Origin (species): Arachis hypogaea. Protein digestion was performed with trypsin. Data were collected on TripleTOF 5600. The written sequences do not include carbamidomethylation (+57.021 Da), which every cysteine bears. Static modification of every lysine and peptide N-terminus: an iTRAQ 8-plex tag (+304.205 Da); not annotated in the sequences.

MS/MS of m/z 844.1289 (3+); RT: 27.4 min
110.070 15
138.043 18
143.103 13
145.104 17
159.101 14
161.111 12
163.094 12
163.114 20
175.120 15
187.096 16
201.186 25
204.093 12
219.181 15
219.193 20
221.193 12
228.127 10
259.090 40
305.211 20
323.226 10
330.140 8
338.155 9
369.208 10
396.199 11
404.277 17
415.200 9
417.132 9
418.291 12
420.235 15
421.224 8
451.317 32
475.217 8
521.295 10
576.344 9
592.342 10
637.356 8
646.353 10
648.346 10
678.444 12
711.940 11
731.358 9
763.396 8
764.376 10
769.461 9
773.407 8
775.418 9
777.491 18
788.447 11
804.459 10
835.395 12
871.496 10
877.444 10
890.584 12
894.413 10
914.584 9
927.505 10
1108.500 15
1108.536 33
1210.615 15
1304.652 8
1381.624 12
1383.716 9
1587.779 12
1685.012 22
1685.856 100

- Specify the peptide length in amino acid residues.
  Peptide length = 18 residues.

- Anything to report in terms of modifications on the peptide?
  None.

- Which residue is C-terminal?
  K (lysine).

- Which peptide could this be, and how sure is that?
  DTAGNMVDPVAQHIVNLK [confident, 99%]

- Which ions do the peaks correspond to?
  immonium H at 110.07 | intact tag at 305.21 | b_1 at 420.24 | y_1 at 451.32 | b_2 at 521.30 | y_3 at 678.44 | y_10^2 at 711.94 | b_5 at 763.40 | y_11^2 at 769.46 | b_14^2 at 877.44 | y_5 at 890.58 | b_6 at 894.41 | b_8 at 1108.54 | b_10 at 1304.65